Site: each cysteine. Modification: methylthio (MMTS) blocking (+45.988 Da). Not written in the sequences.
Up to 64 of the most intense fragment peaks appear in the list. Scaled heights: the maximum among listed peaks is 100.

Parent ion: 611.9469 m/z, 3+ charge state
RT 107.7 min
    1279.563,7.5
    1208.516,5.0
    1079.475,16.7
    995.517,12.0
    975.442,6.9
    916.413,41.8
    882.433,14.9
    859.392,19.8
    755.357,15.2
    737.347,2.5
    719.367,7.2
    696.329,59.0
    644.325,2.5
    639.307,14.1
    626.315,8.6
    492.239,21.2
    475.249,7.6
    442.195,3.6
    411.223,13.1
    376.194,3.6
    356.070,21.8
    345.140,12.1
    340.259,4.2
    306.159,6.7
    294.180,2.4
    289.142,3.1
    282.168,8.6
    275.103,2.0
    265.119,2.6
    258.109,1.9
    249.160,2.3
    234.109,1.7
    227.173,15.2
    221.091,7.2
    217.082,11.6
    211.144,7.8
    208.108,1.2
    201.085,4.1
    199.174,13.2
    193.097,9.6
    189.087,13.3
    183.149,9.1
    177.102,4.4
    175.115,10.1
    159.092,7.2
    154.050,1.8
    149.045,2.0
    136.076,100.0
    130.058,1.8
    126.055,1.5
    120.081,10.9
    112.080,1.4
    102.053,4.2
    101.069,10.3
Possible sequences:
#1 SEQPLAEYGYGFWMR (0.99)
Chemical formula: C85H116N20O24S | Theoretical neutral mass: 1832.8192 Da | Explained intensity: 73% | Bond coverage: 12 of 14 | Residues whose order the peaks leave open: S1-E2, M14-R15
Assigned peaks: 120.081 F immonium | 136.076 Y immonium | 159.092 W immonium | 183.149 int. PL-CO | 189.087 a2 | 193.097 int. YG-CO | 201.085 int. AE | 211.144 int. PL | 217.082 b2 | 221.091 int. YG | 258.109 int. EQ | 306.159 y2 | 345.140 b3 | 411.223 int. PLAE | 442.195 b4 | 492.239 y3 | 626.315 b6 | 639.307 y4 | 696.329 y5 | 737.347 b7-H2O | 755.357 b7 | 859.392 y6 | 916.413 y7 | 975.442 b9 | 1079.475 y8 | 1208.516 y9 | 1279.563 y10

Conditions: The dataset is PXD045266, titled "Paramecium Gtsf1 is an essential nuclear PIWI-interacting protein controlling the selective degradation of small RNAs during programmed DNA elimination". Organism of origin: Paramecium triaurelia. The digestion used trypsin. The instrument in this experiment was LTQ Orbitrap Elite.